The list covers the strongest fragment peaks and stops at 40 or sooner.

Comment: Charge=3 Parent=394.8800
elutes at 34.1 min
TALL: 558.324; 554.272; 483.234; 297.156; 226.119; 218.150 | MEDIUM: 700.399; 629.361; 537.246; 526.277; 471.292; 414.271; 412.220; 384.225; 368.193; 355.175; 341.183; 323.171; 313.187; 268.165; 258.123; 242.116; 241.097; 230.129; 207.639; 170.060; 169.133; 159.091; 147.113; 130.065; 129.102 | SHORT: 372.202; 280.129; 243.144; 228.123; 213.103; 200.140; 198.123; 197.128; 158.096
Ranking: {"WAPQAASGPVAK": "high"}
Modifications: none
Monoisotopic mass: 1181.6193 Da
Explained intensity: 81%
Bond coverage: 9 of 11
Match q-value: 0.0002
Species: Mycobacterium tuberculosis
Neutral mass: 1181.618 Da
Residues whose order the peaks leave open: W1-A2, P9-V10
Labelled peaks:
| m/z | ion |
|---|---|
| 147.113 | y1+ +K |
| 218.150 | y2+ +A |
| 414.271 | y4+ +PV |
| 207.639 | y4++ |
| 471.292 | y5+ +G |
| 558.324 | y6+ +S |
| 629.361 | y7+ +A |
| 700.399 | y8+ +A |
| 258.123 | b2+ +WA |
| 355.175 | b3+ +P |
| 483.234 | b4+ +Q |
| 554.272 | b5+ +A |
| 129.102 | y1-H2O+ |
| 200.140 | y2-H2O+ |
| 537.246 | b5-NH3+ |
| 230.129 | a2+ |
| 526.277 | a5+ |
| 169.133 | internal PV-CO |
| 197.128 | internal PV |
| 198.123 | internal PQ-CO |
| 226.119 | internal PQ |
| 242.116 | internal SGP |
| 268.165 | internal PVA |
| 297.156 | internal APQ |
| 341.183 | internal SGPV |
| 368.193 | internal APQA |
| 159.091 | imm. W |

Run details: Taxon: Mycobacterium tuberculosis TBR27. Peptides were produced with trypsin as the protease. The instrument in this experiment was Q Exactive.